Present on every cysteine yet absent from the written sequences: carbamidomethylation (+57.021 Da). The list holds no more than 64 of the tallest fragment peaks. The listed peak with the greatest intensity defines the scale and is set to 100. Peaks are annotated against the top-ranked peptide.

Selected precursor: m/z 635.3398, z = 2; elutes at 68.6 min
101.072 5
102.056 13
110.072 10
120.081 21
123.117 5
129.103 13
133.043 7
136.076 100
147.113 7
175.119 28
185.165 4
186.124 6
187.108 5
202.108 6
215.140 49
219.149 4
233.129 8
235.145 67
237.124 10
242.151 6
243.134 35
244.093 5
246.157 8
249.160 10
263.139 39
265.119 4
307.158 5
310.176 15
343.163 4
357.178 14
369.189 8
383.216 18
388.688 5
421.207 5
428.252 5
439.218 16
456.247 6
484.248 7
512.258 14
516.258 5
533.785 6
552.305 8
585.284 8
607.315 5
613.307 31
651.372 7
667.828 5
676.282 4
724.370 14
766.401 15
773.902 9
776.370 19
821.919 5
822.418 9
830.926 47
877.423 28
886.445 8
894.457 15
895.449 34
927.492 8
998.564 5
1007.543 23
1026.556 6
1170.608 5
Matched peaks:
| m/z | ion |
|---|---|
| 147.11 | y_1 +K |
| 310.18 | y_2 +Y |
| 439.22 | y_3 +E |
| 552.31 | y_4 +L |
| 651.37 | y_5 +V |
| 766.40 | y_6 +D |
| 894.46 | y_7 +Q |
| 1007.54 | y_8 +L |
| 1170.61 | y_9 +Y |
| 263.14 | b_2 +VY |
| 129.10 | y_1-H2O |
| 421.21 | y_3-H2O |
| 235.15 | a_2 |
| 343.16 | QDV internal |
| 357.18 | LQD internal |
| 456.25 | LQDV internal |
| 101.07 | immonium Q |
| 102.06 | immonium E |
| 136.08 | immonium Y |
Leading candidate: VYLQDVLEYK (firm)
Calculated mass: 1268.6653 Da
Mass error: -0.2 ppm
Intensity explained: 41%
Protein match: 60S ribosomal protein L17 (Esi_0263_0041, D7FU31)
Location: 45-54
Neutral mass: 1268.665 Da

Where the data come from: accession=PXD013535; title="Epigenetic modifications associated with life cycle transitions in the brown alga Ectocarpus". The sample originates from Ectocarpus siliculosus. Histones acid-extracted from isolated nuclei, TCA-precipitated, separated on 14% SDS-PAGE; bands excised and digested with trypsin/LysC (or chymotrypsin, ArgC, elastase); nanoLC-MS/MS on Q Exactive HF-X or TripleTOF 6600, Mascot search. Sample conditions: strain: Ec32; material: histones from isolated nuclei; extract: acid-extracted histones, SDS-PAGE gel band, protease digest. The digest was prepared with trypsin. Instrument = Q Exactive HF-X; fragmentation = HCD.